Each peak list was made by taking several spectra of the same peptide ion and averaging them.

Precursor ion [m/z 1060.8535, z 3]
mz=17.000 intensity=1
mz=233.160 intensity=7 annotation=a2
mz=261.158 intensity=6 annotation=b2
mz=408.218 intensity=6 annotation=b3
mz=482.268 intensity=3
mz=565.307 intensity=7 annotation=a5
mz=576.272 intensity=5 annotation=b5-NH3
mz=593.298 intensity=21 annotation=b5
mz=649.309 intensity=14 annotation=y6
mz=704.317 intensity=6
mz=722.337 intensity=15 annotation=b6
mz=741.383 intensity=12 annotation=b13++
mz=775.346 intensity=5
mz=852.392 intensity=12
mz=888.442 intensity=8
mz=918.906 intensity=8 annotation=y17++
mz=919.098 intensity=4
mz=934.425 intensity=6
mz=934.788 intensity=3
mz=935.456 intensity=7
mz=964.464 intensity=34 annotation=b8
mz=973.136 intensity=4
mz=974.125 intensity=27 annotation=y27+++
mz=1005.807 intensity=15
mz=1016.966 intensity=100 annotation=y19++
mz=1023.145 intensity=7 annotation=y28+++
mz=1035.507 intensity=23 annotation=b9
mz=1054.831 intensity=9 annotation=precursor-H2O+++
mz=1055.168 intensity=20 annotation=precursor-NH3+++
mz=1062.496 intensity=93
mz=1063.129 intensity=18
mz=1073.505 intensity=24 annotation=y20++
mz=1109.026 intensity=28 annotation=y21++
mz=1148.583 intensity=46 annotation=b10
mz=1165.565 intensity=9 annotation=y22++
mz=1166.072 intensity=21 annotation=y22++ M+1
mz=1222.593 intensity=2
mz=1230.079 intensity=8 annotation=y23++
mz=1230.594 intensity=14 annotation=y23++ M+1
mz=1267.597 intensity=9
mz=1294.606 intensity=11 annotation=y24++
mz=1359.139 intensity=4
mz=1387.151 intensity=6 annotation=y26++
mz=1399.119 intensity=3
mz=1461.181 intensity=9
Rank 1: LFFGQEEIAIPVHPTVEAAC(cam)NAHPTADVF
Match confidence: 90%
Modified residues: carbamidomethylation on C20 | Molecular formula: C145H214N36O43S | Calculated mass: 3179.5386 Da | Cleavages seen: 12 of 28 | Residues the ladder does not order: G4-Q5, P11-V12, P14-H23, P24-F29

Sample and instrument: The sample was obtained from Zea mays. The experiment used CID for fragmentation.